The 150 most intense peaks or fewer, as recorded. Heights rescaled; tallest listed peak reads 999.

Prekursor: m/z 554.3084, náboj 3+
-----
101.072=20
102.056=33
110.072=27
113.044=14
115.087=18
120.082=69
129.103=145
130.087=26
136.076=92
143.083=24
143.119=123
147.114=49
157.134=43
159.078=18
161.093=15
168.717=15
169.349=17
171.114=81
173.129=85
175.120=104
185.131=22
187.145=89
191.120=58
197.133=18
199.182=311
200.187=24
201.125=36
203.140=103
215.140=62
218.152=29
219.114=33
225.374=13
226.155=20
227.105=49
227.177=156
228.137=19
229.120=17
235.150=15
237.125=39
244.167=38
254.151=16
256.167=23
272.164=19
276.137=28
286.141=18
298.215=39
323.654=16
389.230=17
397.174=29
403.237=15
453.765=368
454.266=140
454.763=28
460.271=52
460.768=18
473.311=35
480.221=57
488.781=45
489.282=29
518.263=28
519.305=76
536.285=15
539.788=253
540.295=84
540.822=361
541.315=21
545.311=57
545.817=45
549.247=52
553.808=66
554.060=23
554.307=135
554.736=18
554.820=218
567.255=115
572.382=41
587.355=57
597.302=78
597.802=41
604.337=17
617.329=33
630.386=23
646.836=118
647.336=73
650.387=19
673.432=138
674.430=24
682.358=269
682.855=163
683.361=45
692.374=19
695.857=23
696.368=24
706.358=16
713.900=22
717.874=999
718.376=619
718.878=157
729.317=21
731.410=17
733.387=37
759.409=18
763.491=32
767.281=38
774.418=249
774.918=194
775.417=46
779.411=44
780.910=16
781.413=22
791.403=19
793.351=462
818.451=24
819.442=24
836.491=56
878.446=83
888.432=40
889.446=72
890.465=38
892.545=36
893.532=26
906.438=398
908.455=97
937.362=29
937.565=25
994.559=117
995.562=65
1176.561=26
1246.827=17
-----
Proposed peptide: ILAAVDGDYRPTTIR
ID confidence: near certain, 99%
Modified residues: none
Formula: C73H121N21O23
Calculated mass: 1659.8944 Da
Error: +5.4 ppm
Intensity explained: 50%
Bond coverage: 9 of 14
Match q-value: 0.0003
Protein: Glutamate--cysteine ligase (C3Y92_10885, A0A4P6I1N4)
Measured neutral mass: 1659.903 Da
Fragment ions: 115.087: int(AA-CO), 136.076: immonium Y, 143.083: int(AA), 157.134: int(LA-CO), 175.120: y1, 185.131: int(LA), 187.145: int(TI-CO), 199.182: a2, 200.187: a2 M+1, 215.140: int(TI), 227.177: b2, 256.167: int(LAA), 286.141: int(AVD), 298.215: b3, 453.765: y7(2+), 454.266: y7(2+) M+1, 539.788: y9(2+), 540.295: y9(2+) M+1, 554.307: precursor(3+), 587.355: y5, 597.302: y10(2+), 597.802: y10(2+) M+1, 646.836: y11(2+), 647.336: y11(2+) M+1, 682.358: y12(2+), 682.855: y12(2+) M+1, 683.361: y12(2+) M+2, 717.874: y13(2+), 718.376: y13(2+) M+1, 718.878: y13(2+) M+2, 774.418: y14(2+), 774.918: y14(2+) M+1, 775.417: y14(2+) M+2
Probably mixed in: IGTYTVALAAK/2 at m/z 554.33, with 147.114: y1, 171.114: b2, 218.152: y2, 272.164: b3, 473.311: y5, 572.382: y6, 673.432: y7, 836.491: y8, 994.559: y10

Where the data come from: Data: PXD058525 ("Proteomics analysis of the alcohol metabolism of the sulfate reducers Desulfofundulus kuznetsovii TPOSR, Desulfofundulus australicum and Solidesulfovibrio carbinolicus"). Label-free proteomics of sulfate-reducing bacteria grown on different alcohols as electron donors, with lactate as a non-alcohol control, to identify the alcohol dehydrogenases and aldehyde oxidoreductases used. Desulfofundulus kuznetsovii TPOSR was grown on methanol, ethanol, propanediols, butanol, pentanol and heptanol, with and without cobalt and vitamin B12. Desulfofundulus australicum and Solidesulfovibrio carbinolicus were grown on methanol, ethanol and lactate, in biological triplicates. Sample details: material: cells; genotype: wild type; treatment: electron donor: methanol; dose: 20 mM; medium: sulfate basal medium with cobalt and vitamin B12; time: mid-exponential phase. Enzymatic digestion was performed using trypsin. Instrument: Orbitrap Exploris 480; fragmentation: HCD.